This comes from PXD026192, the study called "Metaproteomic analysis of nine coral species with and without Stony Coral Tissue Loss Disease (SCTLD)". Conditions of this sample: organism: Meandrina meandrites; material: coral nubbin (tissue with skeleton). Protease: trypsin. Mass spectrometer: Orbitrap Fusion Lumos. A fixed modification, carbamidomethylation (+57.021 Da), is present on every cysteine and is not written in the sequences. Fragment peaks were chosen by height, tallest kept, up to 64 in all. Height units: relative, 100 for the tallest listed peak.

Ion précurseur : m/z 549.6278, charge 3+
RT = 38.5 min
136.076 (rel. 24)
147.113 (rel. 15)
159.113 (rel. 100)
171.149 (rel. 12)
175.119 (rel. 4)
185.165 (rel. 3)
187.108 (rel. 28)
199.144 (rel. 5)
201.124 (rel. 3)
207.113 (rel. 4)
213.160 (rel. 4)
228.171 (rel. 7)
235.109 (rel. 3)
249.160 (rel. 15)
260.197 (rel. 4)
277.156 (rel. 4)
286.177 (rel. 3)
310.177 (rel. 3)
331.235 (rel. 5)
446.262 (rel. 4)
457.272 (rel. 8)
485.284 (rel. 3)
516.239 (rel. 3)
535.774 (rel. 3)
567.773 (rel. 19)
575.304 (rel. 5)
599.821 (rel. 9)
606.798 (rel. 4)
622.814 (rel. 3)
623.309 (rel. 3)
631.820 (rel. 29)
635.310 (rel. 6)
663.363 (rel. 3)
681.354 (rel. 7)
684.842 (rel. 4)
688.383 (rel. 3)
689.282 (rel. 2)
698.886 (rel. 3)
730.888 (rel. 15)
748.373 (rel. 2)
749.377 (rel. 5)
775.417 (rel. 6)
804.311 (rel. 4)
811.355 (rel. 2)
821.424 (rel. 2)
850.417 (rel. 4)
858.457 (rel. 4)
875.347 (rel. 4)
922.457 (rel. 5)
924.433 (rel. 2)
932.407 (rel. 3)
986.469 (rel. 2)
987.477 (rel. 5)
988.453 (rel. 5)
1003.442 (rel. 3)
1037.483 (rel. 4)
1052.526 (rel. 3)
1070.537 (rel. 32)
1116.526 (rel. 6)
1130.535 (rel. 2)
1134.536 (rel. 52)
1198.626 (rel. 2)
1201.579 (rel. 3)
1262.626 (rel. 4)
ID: no confident match
Precursor neutral mass: 1645.862 Da